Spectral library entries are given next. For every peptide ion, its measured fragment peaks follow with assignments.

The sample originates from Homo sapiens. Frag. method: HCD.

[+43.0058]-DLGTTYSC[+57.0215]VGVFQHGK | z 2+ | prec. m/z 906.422
BEGIN PEAKS
129.102/46 (y1-H2O);
136.076/16 (Y immonium);
185.092/19;
195.088/11 (int(HG));
201.123/14;
204.134/33 (y2);
224.103/13;
229.118/16;
237.123/19;
242.113/24;
246.181/17;
254.150/11;
272.124/63 (b2);
329.145/85 (b3);
337.187/14;
341.193/100 (y3);
355.197/13;
369.177/11;
412.182/36 (b4-H2O);
413.191/14 (int(FQH));
430.193/20 (b4);
451.241/13 (y4-H2O);
452.224/23 (y4-NH3);
469.251/29 (y4);
470.221/12;
495.219/65;
513.230/55 (b5-H2O);
569.283/11;
616.320/73 (y5);
676.291/10 (b6-H2O);
715.389/12 (y6);
772.409/90 (y7);
871.481/33 (y8);
1031.509/45 (y9);
1118.541/91 (y10);
1281.603/57 (y11);
1382.649/32 (y12);
1468.654/30;
1540.727/15 (y14);
1567.716/12
END PEAKS
Estimated confidence: 99%

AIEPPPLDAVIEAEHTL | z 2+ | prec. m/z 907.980
BEGIN PEAKS
126.056/25;
129.102/47;
136.076/53;
147.113/13;
157.134/100 (a2);
169.134/21;
175.119/12;
183.149/22;
185.129/61 (b2);
195.113/26 (int(PP));
197.129/21;
215.139/21 (y2-H2O);
227.103/22 (int(EP));
239.113/19 (int(HT));
326.173/12 (int(PLD));
352.198/27 (y3-H2O);
370.210/42 (y3);
423.225/38 (int(PPLD));
496.279/12 (int(PLDAV));
520.276/31 (int(PPPLD));
593.336/12 (int(PPLDAV));
635.326/55;
690.382/23;
693.866/30 (y13-H2O^2);
699.338/26 (y6);
702.875/26 (y13^2);
703.373/29 (y13^2 iso1);
742.398/21 (y14-H2O^2);
751.407/48 (y14^2);
812.419/34 (y7);
934.509/20;
982.521/25 (y9);
1035.544/30;
1097.551/25 (y10);
1132.587/50;
1199.636/28;
1307.676/48 (y12);
1404.731/51 (y13);
1501.801/35 (y14);
1502.782/22
END PEAKS
Estimated confidence: 99%